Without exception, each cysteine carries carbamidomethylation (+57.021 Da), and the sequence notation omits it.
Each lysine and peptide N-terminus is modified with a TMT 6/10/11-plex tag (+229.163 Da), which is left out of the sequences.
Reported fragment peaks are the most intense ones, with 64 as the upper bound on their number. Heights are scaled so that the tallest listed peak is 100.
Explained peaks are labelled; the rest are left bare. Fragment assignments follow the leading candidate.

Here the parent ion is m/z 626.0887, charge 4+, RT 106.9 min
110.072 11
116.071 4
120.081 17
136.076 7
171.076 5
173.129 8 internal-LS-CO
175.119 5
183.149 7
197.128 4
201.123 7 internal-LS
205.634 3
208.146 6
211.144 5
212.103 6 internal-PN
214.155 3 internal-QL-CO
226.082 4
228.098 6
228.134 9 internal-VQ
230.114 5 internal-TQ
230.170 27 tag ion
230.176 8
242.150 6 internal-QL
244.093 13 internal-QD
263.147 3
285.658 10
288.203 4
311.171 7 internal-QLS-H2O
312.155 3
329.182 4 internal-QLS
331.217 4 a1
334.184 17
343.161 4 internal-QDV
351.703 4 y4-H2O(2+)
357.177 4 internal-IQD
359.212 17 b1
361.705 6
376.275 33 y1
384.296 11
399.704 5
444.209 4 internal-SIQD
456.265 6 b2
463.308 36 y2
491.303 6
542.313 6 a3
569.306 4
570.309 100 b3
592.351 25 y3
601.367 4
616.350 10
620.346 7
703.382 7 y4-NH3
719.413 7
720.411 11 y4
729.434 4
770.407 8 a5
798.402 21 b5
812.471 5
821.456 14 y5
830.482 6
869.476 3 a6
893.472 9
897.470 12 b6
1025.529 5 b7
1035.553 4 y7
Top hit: EPNPMVQLSIQDVTQESK (confident)
Mods: only the fixed ones
Share of listed intensity explained: 67%
Bonds covered: 12 of 17
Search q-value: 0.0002
Protein match: Extended synaptotagmin-1 (ESYT1, Q9BSJ8)
Protein's organism: Homo sapiens
Residues whose order the peaks leave open: P4-M5, L8-Q11, D12-V13

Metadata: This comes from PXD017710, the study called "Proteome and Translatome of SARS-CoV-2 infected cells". Species of origin: Homo sapiens. Experimental condition: run type: fraction series; material: cells; fraction: 4. The protein sample was treated with trypsin for digestion. The spectra come from Q Exactive HF, and fragmentation was by HCD.